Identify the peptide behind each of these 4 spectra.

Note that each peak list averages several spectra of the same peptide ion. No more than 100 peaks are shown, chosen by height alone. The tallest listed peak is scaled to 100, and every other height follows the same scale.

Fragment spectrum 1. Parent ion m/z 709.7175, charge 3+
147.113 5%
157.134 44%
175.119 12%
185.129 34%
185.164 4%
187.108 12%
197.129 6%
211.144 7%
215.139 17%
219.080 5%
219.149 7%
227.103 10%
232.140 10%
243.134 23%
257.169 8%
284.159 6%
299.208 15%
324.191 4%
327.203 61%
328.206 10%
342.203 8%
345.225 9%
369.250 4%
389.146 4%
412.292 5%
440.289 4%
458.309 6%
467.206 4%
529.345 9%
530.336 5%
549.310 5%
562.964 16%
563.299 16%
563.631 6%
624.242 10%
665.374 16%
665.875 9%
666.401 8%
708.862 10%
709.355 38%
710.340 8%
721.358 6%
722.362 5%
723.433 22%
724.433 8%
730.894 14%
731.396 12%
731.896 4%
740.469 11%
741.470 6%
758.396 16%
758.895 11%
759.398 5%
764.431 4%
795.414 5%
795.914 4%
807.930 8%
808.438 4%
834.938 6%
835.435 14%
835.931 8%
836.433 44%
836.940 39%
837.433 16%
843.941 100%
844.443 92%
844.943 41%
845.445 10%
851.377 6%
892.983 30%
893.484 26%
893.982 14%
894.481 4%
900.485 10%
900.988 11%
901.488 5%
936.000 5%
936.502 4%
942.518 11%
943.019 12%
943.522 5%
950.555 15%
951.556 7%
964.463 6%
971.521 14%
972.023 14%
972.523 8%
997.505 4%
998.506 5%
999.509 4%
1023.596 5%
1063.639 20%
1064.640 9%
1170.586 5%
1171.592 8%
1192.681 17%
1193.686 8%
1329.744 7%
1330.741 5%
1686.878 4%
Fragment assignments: 157.134: a2, 175.119: y1, 185.129: b2, 232.140: y2, 299.208: a4, 327.203: b4, 328.206: b4+i, 342.203: internal-LN(+0.98)I, 345.225: y3, 369.250: internal-IAAI, 412.292: a5, 440.289: b5, 458.309: y4, 529.345: y5, 624.242: internal-PEMHE, 723.433: y7, 724.433: y7+i
Suggested sequence: AIAAIPEMHELN(+0.98)IGHAIIGR (0.99)
Calculated mass: 2126.1306 Da; Source protein: Pyridoxine 5'-phosphate synthase (pdxJ, P0A794); Residues: 202-221; Species: Escherichia coli

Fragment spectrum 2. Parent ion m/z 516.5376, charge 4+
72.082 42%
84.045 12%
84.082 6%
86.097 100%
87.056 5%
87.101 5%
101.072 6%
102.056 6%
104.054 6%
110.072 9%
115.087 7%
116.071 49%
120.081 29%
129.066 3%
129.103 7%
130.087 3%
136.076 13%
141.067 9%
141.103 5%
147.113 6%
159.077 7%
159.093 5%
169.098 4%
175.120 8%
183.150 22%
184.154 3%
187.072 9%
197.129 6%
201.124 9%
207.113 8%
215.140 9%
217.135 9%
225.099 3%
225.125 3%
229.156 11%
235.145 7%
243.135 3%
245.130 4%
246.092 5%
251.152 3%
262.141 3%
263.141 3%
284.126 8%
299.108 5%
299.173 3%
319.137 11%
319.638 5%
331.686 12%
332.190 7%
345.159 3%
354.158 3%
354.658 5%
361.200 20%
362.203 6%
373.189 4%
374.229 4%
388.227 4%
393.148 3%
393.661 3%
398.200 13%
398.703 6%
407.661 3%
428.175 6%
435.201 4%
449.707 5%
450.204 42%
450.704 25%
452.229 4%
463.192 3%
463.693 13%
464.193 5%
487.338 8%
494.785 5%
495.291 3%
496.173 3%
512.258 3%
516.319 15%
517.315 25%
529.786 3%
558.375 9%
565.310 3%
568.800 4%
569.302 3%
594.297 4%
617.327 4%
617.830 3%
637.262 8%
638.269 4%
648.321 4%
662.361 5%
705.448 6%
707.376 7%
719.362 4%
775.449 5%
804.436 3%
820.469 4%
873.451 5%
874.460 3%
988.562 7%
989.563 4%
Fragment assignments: 84.082: imm K-NH3, 86.097: imm L/I, 87.101: imm L/I+i, 110.072: imm H, 120.081: imm F, 129.103: y1-H2O, 130.087: y1-NH3, 147.113: y1, 159.077: a2, 187.072: b2, 284.126: internal-PAD, 487.338: y4, 494.785: y9^2, 495.291: y9^2+i, 529.786: b10-NH3^2, 558.375: y5, 705.448: y6, 820.469: y7, 988.562: y9, 989.563: y9+i
Suggested sequence: ADLPLLSHN(+0.98)LPADFAALRK (0.90)
Calculated mass: 2062.1211 Da; Source protein: Threonine synthase (thrC, P00934); Residues: 404-422; Species: Escherichia coli

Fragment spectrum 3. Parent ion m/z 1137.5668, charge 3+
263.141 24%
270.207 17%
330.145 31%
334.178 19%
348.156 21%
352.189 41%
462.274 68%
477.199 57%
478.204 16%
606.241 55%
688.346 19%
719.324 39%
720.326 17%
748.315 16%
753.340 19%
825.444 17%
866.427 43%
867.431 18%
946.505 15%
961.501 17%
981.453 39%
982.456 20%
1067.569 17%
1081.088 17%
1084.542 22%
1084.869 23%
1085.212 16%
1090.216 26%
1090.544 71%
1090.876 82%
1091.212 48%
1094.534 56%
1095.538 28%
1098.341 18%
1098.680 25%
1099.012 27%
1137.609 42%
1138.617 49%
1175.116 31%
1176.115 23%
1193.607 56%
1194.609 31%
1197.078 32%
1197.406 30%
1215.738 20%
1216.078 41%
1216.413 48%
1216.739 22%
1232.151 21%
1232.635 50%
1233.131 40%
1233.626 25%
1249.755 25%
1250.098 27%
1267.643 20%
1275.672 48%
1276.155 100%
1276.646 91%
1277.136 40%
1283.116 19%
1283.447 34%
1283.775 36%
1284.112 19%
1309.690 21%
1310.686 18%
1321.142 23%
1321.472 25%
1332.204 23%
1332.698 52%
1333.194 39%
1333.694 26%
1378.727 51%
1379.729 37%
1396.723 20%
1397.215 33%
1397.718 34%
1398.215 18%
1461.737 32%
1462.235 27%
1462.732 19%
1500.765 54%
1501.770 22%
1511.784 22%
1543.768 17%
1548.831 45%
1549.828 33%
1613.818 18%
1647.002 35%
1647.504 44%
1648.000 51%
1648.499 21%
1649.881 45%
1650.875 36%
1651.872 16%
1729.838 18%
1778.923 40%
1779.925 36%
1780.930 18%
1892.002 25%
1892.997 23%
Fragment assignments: 330.145: internal-NSQ, 348.156: internal-PSY, 477.199: internal-PSYE, 478.204: internal-PSYE+i, 606.241: internal-PSYEE, 719.324: internal-PSYEEL, 720.326: a7, 748.315: b7, 825.444: y15^2, 946.505: y17^2, 1067.569: y19^2, 1090.216: y29^3, 1090.544: y29^3+i, 1090.876: y29^3+2i, 1091.212: y29^3+3i, 1175.116: y21^2, 1232.151: y22^2, 1232.635: y22^2+i, 1233.131: y22^2+2i, 1233.626: y22^2+3i, 1332.204: y24^2, 1332.698: y24^2+i, 1333.194: y24^2+2i, 1333.694: y24^2+3i, 1378.727: y12, 1379.729: y12+i, 1396.723: y25^2, 1397.215: y25^2+i, 1397.718: y25^2+2i, 1398.215: y25^2+3i, 1548.831: y14, 1549.828: y14+i, 1649.881: y15, 1650.875: y15+i, 1651.872: y15+2i, 1778.923: y16, 1779.925: y16+i, 1780.930: y16+2i, 1892.002: y17, 1892.997: y17+i
Suggested sequence: AAPSYEELSNSQELLETGIKVIDLMC(+57.02)PFAKG (0.90)
Calculated mass: 3409.6785 Da; Source protein: ATP synthase subunit beta (atpD, P0ABB4); Residues: 113-143; Species: Escherichia coli

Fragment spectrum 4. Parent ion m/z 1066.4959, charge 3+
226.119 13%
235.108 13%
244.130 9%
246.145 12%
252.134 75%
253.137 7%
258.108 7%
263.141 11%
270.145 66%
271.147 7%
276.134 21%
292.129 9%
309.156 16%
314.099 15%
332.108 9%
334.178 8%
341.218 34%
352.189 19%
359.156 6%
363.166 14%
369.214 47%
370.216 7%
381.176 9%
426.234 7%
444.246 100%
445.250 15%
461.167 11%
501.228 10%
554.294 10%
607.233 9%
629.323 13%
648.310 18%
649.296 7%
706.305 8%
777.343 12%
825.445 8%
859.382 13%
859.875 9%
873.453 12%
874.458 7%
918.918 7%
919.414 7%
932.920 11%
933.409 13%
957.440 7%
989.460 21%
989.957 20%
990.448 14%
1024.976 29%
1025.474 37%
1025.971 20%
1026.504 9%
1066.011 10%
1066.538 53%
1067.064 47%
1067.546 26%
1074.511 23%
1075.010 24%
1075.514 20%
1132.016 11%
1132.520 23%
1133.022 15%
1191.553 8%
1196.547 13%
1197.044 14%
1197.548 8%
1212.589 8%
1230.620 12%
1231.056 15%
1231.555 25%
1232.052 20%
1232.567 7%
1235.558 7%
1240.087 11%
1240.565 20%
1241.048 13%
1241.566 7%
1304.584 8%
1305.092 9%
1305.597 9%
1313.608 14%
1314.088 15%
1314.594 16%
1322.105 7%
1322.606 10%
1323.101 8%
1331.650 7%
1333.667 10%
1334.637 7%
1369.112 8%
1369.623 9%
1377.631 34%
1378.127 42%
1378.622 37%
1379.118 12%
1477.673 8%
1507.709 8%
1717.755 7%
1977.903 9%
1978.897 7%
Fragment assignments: 246.145: y3, 252.134: internal-PTA-H2O, 253.137: internal-PTA-H2O+i, 258.108: b3, 270.145: internal-PTA, 271.147: internal-PTA+i, 314.099: internal-DES-H2O, 332.108: internal-DES, 359.156: internal-DN(+0.98)K, 363.166: internal-SFQ, 369.214: internal-PTAV, 370.216: internal-PTAV+i, 426.234: y5-H2O, 444.246: y5, 445.250: y5+i, 501.228: b5, 554.294: y6-H2O, 629.323: b6, 648.310: b12-H2O^2, 825.445: b8, 859.382: b15^2, 859.875: b15^2+i, 932.920: b16^2, 933.409: b16^2+i, 989.460: b17^2, 989.957: b17^2+i, 990.448: b17^2+2i, 1024.976: b18^2, 1025.474: b18^2+i, 1025.971: b18^2+2i, 1026.504: b10, 1074.511: b19^2, 1075.010: b19^2+i, 1075.514: b19^2+2i, 1132.016: b20^2, 1132.520: y11-NH3, 1196.547: b21^2, 1197.044: b21^2+i, 1197.548: b21^2+2i, 1212.589: b11, 1231.056: b22-H2O^2, 1231.555: b22-H2O^2+i, 1232.052: b22-H2O^2+2i, 1232.567: b22-H2O^2+3i, 1240.087: b22^2, 1304.584: b23-H2O^2, 1305.092: b23-H2O^2+i, 1305.597: b23-H2O^2+2i, 1333.667: y13, 1369.112: b24-NH3^2, 1369.623: b24-NH3^2+i, 1377.631: b24^2, 1378.127: b24^2+i, 1378.622: b24^2+2i, 1379.118: b24^2+3i, 1717.755: b15, 1977.903: b17, 1978.897: b17+i
Suggested sequence: AADN(+0.98)KKPVNSWTC(+57.02)EDFLAVDESFQPTAVG (0.99)
Calculated mass: 3196.4659 Da; Source protein: Acid stress chaperone HdeA (hdeA, P0AES9); Residues: 27-55; Species: Escherichia coli

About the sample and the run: The sample is from Escherichia coli. Fragmentation = HCD.